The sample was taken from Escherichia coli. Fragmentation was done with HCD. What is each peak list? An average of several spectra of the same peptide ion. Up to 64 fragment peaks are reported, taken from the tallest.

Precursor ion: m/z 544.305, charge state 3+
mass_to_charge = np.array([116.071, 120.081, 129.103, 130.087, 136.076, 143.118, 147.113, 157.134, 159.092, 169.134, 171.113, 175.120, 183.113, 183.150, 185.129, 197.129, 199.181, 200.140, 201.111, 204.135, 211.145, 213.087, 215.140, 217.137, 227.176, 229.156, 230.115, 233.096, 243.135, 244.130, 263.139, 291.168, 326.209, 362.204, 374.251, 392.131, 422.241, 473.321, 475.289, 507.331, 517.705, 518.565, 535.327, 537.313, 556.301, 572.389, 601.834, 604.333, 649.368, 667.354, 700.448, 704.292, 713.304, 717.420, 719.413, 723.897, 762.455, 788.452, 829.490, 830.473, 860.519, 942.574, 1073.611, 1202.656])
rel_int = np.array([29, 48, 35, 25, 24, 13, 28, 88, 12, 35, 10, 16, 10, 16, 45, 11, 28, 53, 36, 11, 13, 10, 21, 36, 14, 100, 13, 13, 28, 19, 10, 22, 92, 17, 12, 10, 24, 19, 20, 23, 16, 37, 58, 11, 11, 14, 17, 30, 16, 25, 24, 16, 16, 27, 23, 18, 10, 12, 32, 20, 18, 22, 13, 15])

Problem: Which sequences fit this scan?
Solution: ALLMEMLEQVVARK, 99%

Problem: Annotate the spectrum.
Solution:
* 129.10 = y1-H2O
* 130.09 = y1-NH3
* 147.11 = y1
* 157.13 = a2
* 185.13 = b2
* 374.25 = y3
* 392.13 = int(MEM)
* 473.32 = y4
* 537.31 = y9 2+
* 572.39 = y5
* 601.83 = y10 2+
* 667.35 = y11 2+
* 700.45 = y6
* 723.90 = y12 2+
* 829.49 = y7
* 942.57 = y8
* 1073.61 = y9
* 1202.66 = y10